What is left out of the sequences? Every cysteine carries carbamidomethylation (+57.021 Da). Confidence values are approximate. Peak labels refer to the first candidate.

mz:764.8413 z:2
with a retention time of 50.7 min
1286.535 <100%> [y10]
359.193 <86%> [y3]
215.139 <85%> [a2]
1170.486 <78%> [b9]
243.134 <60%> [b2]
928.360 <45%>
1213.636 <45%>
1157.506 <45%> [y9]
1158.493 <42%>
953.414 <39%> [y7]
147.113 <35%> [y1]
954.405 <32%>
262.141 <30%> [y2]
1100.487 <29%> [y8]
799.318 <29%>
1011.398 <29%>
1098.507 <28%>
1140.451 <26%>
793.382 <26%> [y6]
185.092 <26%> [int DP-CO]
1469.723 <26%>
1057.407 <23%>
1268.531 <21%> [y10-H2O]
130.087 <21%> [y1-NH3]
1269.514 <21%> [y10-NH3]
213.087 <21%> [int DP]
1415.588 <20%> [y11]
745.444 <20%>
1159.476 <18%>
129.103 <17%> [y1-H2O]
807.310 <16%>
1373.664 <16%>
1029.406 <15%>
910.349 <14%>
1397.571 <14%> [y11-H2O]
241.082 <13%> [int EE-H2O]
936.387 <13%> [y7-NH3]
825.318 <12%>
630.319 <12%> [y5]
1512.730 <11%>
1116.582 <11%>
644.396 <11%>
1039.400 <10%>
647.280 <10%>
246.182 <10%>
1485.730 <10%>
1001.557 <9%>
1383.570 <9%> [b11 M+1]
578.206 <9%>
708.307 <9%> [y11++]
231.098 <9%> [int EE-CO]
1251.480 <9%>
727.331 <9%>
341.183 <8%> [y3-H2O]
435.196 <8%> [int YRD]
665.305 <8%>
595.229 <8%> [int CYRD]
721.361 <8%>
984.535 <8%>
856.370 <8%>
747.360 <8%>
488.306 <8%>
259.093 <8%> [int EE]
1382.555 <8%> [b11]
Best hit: LEEGFCYRDPDK
Assignment confidence: near certain, 99%
PTMs: only the fixed ones | Chemical formula: C66H97N17O23S | Matched intensity: 60% | Bond coverage: 10 of 11 | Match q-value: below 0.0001 | Order taken from the database: R8-D9
Another precursor seems to contribute: TTNPDQQTGVEIVK, 2+, precursor 765.39. Ions: y2 246.182, y4 488.306, y6 644.396, y7 745.444, y9 1001.557, y11 1213.636

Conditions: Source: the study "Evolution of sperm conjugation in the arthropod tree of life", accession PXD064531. Sample conditions: organism: Cuerna striata; material: spermatostyles (pooled from several males); extract: SDS-PAGE gel slice, in-gel tryptic digest; fraction: gel slice 2. Digest: trypsin. The measurements were made on Orbitrap Fusion Lumos.